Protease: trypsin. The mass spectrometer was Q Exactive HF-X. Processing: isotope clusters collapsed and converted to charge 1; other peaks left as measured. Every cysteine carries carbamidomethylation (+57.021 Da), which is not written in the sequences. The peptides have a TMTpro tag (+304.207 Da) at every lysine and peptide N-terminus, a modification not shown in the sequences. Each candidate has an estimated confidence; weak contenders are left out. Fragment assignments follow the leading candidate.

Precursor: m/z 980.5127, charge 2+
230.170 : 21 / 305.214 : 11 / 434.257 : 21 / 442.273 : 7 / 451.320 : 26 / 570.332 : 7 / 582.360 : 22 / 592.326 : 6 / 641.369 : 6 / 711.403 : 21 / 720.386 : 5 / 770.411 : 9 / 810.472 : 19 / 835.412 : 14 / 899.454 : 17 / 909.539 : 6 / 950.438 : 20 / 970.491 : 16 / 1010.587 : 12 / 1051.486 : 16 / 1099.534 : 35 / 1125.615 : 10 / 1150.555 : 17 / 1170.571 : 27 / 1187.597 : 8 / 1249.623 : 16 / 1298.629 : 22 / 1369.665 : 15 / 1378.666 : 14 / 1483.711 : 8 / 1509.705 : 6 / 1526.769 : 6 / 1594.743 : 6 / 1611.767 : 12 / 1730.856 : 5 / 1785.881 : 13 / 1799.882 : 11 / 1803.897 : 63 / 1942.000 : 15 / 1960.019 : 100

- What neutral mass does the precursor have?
  It comes to 1959.011 Da, via (m/z − 1.00728) × 2.

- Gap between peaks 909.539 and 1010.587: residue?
  For a gap of 101.048, the match is threonine (T), with residue mass 101.048.

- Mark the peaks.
  451.320 is y1+ +K, 582.360 is y2+ +M, 711.403 is y3+ +E, 810.472 is y4+ +V, 909.539 is y5+ +V, 1010.587 is y6+ +T, 1125.615 is y7+ +D, 1526.769 is y11+, 434.257 is b1+ +E, 592.326 is b3+ +GT, 720.386 is b4+ +Q, 835.412 is b5+ +D, 950.438 is b6+ +D, 1051.486 is b7+ +T, 1150.555 is b8+ +V, 1249.623 is b9+ +V, 1378.666 is b10+ +E, 1509.705 is b11+ +M, 1960.019 is p+, 305.214 is tag ion

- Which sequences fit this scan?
  1. EGTQDDTVVEMK (0.99)

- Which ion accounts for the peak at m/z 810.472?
  The signal at m/z 810.472 corresponds to y4+, namely the last 4 residues (VEMK), charge 1+.

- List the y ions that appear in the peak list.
  y1, y2, y3, y4, y5, y6, y7 and y11.